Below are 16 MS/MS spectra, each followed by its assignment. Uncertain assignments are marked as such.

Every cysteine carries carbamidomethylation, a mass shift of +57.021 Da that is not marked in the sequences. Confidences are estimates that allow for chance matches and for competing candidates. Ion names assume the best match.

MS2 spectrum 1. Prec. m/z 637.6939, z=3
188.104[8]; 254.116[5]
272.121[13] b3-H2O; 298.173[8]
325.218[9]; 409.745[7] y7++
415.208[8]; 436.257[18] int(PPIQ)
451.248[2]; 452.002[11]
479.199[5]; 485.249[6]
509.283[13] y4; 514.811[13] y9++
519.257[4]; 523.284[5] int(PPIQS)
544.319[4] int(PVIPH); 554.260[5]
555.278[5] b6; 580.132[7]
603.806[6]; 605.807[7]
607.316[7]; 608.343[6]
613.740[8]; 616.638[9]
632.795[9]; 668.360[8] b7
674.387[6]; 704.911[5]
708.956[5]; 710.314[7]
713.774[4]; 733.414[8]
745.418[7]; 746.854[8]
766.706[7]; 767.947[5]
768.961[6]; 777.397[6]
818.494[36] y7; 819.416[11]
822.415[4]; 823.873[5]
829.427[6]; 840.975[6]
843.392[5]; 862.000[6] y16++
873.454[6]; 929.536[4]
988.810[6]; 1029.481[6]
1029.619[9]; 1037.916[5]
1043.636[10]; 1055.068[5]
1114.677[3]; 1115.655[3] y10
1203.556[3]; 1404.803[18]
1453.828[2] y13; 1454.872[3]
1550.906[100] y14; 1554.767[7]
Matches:
1. STTAPPIQSPLPVIPHQK, probability 99%
Error: -1.4 ppm
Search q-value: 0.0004
Protein's organism: Mus musculus
Stretches of unproven order: S1-T2, T3-A4, P10-L11, P12-I14, P15-K18

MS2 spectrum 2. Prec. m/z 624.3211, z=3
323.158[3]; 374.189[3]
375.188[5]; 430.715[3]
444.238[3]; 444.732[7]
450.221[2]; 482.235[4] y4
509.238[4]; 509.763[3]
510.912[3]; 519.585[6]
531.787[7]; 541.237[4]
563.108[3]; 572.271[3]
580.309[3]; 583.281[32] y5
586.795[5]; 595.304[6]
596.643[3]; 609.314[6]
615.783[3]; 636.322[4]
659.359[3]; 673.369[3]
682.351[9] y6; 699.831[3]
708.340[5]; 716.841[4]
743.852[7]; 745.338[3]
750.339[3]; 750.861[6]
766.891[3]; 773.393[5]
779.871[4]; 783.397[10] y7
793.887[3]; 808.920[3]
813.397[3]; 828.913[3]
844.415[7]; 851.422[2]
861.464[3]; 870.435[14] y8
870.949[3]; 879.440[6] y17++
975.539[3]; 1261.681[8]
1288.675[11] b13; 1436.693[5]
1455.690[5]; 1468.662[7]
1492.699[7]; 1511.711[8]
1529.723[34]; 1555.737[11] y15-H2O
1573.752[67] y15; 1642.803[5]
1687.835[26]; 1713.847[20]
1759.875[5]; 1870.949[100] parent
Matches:
1. LALPAAAELLSTVTGYSR, carrying a calcium ion in place of two protons (+37.947 Da) at an undetermined site, probability 40%

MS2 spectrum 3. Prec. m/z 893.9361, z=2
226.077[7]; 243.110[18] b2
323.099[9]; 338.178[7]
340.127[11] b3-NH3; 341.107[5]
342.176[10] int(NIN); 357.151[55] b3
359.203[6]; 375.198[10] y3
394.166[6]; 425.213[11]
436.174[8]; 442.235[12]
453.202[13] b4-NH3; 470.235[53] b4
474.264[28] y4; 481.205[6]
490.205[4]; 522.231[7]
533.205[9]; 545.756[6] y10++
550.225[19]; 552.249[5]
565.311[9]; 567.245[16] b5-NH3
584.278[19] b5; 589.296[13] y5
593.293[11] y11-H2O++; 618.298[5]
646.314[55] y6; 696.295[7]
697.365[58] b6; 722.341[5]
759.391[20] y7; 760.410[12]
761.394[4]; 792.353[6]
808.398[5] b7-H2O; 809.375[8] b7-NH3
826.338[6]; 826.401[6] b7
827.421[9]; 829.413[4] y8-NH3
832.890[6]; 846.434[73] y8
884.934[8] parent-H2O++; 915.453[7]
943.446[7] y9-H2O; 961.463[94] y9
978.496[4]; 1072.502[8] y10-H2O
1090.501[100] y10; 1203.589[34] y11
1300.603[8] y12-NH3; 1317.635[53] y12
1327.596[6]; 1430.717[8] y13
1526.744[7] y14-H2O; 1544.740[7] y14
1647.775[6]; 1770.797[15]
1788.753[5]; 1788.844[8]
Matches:
1. NQNINLEN[Deamidated]SLGDVEAR, probability 99%
Error: +4.7 ppm
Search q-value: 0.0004
Protein's organism: Mus musculus
Stretches of unproven order: N1-Q2, E14-R16

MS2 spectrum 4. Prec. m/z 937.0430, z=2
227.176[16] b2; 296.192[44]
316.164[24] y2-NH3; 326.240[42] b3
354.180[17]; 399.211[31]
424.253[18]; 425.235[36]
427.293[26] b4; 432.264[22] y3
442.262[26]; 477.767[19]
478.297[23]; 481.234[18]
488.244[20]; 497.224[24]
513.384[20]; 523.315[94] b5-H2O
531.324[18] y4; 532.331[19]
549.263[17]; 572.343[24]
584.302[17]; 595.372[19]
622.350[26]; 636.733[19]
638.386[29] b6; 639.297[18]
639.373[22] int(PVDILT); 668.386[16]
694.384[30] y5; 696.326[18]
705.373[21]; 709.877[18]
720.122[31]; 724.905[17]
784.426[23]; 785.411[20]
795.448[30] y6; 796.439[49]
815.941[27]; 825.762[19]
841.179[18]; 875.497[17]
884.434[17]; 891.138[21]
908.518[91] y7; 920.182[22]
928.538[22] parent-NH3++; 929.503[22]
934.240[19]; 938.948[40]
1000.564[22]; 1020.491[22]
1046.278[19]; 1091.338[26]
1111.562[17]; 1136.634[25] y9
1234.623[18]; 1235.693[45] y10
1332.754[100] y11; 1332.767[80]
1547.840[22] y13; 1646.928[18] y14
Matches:
1. IIVTNPVDILTYVVWK, probability 99%
Error: -2.5 ppm
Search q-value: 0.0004
Protein's organism: Mus musculus
Stretches of unproven order: D8-I9, V14-K16

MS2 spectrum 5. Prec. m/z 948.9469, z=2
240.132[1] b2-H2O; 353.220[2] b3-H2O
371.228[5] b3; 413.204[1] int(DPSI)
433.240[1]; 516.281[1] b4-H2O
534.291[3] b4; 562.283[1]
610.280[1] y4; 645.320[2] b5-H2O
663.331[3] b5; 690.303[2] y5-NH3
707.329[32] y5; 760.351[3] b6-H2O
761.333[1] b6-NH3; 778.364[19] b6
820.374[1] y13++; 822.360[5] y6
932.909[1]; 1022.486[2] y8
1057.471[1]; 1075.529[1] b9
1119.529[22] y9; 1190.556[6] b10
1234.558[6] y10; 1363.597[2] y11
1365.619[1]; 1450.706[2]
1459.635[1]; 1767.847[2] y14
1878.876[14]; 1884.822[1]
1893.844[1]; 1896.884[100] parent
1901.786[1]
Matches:
1. EKLYEDPSIDPFQCR, probability 99%
Error: +3.6 ppm
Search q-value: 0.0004
Protein's organism: Mus musculus
Stretches of unproven order: S8-I9, F12-R15

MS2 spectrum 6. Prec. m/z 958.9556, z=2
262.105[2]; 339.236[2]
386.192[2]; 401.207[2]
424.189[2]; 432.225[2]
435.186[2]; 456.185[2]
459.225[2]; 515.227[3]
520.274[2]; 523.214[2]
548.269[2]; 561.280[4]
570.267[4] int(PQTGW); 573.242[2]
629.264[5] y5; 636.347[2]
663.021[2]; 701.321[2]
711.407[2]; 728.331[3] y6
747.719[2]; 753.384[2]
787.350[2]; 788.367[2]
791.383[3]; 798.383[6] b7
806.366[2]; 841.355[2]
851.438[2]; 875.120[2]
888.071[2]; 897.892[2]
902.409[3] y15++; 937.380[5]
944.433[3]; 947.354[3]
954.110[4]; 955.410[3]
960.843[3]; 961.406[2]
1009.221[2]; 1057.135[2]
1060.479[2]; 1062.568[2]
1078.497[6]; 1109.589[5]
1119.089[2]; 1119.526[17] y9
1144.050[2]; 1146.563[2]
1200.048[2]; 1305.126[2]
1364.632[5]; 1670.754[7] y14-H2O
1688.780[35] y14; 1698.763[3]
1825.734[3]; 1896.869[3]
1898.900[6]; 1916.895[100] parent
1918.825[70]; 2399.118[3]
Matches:
1. IDPQTGWPFFVDHN[Deamidated]SR, probability 60%

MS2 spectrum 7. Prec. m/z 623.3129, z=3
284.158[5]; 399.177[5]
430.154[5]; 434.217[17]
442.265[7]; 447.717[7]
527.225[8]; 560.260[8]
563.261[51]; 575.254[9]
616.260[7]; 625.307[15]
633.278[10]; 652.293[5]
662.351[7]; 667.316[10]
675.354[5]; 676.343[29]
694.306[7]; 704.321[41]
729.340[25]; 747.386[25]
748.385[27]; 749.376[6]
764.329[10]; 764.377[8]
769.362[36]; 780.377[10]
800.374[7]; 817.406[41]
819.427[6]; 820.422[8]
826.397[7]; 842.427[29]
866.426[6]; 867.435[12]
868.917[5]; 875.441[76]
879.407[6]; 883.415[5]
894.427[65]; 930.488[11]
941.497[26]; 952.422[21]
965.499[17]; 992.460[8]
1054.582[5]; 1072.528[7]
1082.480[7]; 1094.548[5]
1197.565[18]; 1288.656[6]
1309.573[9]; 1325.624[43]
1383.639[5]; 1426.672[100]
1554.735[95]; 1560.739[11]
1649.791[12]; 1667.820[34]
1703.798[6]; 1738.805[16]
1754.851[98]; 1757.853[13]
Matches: no confident match

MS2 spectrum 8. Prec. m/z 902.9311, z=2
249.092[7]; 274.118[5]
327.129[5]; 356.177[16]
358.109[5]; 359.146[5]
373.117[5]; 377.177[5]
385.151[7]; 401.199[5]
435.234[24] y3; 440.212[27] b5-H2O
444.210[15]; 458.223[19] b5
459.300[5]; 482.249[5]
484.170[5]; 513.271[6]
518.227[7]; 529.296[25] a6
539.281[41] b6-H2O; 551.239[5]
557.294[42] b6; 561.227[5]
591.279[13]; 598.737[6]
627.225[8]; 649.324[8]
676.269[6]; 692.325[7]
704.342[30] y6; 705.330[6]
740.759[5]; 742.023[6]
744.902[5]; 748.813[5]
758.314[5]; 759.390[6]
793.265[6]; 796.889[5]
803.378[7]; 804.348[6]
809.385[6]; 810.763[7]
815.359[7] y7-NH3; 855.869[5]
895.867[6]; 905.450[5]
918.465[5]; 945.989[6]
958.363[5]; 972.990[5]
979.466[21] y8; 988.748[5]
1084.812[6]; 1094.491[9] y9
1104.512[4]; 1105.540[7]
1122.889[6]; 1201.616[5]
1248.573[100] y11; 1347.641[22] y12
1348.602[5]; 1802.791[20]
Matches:
1. GLGTEVPGN[Deamidated]FQGPDPYR, probability 90%
Error: +2.7 ppm
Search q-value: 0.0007
Protein's organism: Mus musculus
Stretches of unproven order: G1-E5, P7-G8, F10-Q11, G12-D14, P15-R17

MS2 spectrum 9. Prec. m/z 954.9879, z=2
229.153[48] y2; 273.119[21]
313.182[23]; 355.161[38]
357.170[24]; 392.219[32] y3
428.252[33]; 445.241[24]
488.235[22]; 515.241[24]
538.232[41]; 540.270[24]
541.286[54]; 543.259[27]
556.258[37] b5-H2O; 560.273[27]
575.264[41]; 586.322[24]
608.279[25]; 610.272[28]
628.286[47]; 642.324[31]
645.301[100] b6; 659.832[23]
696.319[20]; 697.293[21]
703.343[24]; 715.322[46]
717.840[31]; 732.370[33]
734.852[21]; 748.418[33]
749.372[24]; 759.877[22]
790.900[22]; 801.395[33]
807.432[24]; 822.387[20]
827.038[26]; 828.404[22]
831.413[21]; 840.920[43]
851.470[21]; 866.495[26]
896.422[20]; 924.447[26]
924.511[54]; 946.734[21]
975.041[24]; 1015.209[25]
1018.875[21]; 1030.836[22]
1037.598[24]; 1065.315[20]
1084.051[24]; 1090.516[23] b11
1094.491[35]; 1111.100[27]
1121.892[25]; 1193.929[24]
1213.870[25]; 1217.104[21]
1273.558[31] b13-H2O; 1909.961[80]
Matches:
1. SWQTAASTVSASNLIYPI, probability 60%

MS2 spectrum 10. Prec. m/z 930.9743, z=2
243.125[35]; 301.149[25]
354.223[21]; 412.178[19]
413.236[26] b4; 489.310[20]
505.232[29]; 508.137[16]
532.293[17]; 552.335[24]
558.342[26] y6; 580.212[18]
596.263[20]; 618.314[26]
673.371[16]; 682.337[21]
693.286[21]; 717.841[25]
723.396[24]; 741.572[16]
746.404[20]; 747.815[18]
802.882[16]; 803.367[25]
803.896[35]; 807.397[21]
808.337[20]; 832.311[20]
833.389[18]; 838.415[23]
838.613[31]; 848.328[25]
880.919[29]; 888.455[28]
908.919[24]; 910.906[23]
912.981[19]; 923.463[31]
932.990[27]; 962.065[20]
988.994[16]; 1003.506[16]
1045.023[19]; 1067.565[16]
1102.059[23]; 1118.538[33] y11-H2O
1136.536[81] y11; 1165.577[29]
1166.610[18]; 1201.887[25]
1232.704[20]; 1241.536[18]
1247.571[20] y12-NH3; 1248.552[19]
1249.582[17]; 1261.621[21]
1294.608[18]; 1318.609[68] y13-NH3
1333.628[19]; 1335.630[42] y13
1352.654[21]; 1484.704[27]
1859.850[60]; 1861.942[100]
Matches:
1. LLGEIAQGN[Deamidated]ENYAGIAAR, probability 35%
2. LLGEIAQGNEN[Deamidated]YAGIAAR, probability 20%

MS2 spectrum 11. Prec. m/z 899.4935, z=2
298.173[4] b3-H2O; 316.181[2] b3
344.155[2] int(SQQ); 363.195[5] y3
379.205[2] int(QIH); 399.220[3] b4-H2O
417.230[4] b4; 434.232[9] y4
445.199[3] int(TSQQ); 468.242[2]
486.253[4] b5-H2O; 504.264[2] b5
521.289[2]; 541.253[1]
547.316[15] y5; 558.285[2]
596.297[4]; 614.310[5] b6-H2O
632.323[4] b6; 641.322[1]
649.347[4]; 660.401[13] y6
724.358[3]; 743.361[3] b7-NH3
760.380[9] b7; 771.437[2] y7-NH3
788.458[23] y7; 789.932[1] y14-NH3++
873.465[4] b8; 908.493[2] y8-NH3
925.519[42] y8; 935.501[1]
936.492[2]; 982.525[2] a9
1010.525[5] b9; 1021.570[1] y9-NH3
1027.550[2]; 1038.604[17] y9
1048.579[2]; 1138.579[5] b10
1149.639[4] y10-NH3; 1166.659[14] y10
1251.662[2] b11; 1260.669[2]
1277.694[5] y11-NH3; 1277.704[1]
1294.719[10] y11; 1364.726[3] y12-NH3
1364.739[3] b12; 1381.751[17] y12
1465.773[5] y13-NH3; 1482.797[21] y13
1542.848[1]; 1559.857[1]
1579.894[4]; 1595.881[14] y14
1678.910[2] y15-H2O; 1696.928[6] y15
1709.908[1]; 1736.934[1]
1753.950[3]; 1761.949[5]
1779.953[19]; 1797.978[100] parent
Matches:
1. TTLTSQQIHQILASTR, probability 99%
Error: -1.1 ppm
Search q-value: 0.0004
Protein's organism: Mus musculus
Stretches of unproven order: S14-R16

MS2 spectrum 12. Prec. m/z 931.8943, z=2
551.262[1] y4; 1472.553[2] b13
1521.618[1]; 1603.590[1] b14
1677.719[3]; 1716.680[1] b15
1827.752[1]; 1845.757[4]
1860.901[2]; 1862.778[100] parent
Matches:
1. GEGVCTTQNSQQCMLK + a sodium ion in place of a proton (+21.982 Da) (site open), probability 40%

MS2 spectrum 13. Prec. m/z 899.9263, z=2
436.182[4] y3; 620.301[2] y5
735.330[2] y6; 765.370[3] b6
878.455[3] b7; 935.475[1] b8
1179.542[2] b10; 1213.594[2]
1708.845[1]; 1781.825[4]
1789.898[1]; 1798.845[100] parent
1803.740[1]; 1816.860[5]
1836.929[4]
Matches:
1. RVVCSYLGEN[Deamidated]ALCEK, probability 90%
Error: -0.5 ppm
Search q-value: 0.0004
Stretches of unproven order: R1-Y6, A11-L12, C13-K15

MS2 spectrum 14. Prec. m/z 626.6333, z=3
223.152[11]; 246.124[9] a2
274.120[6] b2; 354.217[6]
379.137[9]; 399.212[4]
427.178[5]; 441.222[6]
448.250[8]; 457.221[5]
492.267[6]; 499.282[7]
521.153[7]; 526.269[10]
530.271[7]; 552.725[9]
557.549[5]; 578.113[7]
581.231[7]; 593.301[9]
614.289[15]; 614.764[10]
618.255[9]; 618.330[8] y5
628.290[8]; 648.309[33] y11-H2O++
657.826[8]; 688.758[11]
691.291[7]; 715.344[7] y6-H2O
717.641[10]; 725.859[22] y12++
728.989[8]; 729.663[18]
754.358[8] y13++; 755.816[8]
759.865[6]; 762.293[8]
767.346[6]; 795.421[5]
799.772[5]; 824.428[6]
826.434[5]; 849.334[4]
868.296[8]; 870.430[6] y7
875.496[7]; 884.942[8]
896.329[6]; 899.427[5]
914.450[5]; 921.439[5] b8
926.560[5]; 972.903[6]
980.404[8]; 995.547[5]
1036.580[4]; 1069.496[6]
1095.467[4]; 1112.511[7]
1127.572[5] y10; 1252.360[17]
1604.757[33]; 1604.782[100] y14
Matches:
1. CLPGHWGLSHDLLGCR, probability 65%

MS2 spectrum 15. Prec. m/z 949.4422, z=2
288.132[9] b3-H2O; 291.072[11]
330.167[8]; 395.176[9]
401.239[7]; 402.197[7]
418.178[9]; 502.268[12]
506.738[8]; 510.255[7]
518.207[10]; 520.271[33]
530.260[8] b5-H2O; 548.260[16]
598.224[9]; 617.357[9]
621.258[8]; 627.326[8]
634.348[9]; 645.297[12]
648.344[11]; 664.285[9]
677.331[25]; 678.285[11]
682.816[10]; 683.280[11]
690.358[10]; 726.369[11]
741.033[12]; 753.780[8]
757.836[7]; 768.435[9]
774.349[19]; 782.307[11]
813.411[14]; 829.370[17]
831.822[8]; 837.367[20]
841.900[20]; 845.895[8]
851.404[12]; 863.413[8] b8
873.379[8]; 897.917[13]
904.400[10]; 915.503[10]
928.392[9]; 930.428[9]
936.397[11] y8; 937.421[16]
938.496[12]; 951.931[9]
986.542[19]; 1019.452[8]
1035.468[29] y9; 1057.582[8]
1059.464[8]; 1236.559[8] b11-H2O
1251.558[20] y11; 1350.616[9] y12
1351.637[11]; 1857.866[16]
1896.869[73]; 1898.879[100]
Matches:
1. FASEIVDTVYED[Dehydrated]GDSIR, probability 10%
2. FASEIVDTVYEDGD[Dehydrated]SIR, probability 10%
3. FASEIVDTVYEDGDS[Dehydrated]IR, probability 10%
4. FASEIVDTVYE[Dehydrated]DGDSIR, probability 5%

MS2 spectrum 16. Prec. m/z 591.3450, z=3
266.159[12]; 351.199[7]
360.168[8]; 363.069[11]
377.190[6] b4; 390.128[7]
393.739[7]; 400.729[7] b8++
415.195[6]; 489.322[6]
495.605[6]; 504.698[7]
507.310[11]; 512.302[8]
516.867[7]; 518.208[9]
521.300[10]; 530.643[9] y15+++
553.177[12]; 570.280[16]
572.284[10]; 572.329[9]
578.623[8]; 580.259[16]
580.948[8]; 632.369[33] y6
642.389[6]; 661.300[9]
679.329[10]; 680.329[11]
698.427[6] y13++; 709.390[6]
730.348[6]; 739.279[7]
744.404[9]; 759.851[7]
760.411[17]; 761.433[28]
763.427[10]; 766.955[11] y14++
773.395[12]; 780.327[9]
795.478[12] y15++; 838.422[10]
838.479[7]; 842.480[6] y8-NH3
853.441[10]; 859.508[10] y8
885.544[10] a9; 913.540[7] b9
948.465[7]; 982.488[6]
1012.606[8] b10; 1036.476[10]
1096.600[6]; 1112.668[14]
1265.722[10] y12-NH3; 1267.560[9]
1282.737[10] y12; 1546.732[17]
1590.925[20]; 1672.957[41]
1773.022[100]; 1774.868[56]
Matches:
1. [Delta:H(2)C(2)]-VGGHLRPGIVQSGSIIR, probability 70%

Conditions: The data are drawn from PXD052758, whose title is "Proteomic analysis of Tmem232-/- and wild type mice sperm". The sample was prepared from Mus musculus. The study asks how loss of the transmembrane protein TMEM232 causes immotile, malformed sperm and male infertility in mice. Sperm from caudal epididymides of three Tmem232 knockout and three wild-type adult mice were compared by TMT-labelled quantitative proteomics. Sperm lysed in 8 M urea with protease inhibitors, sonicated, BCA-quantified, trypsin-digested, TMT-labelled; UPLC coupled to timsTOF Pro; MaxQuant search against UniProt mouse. The digesting enzyme was trypsin. Instrument for these spectra: timsTOF Pro. Multiply charged fragments may be listed at their singly charged m/z, since the data were charge-deconvoluted.